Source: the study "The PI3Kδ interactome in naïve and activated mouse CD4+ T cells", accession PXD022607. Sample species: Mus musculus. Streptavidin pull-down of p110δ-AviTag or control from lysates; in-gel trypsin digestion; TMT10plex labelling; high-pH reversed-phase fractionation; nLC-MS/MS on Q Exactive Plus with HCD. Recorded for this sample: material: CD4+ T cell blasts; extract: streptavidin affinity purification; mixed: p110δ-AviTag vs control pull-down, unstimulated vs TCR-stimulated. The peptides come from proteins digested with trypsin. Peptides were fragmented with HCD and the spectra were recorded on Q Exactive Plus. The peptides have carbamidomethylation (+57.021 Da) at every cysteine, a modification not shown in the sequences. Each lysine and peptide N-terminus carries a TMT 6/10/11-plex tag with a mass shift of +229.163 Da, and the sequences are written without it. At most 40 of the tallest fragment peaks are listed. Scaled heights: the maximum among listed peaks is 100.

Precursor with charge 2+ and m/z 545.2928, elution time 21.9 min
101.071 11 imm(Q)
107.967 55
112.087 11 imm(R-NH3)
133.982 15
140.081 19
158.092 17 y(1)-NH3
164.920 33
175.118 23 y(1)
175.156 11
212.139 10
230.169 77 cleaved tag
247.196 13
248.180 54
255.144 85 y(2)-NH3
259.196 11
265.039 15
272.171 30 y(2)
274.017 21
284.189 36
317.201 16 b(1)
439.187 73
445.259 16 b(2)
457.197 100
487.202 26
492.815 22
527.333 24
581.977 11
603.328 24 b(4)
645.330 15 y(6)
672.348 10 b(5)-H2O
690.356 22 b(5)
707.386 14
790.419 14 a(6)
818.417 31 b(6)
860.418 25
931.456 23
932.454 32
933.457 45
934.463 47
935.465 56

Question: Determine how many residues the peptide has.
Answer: The peptide has 8 residues.

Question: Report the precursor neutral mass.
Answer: Neutral mass = 2 × (m/z − 1.00728) = 1088.571 Da.

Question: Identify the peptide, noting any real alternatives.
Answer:
1) SQGTSQPR (confident, 99%)

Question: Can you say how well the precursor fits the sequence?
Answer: With a calculated m/z of 545.2961, the error comes to -6.1 ppm.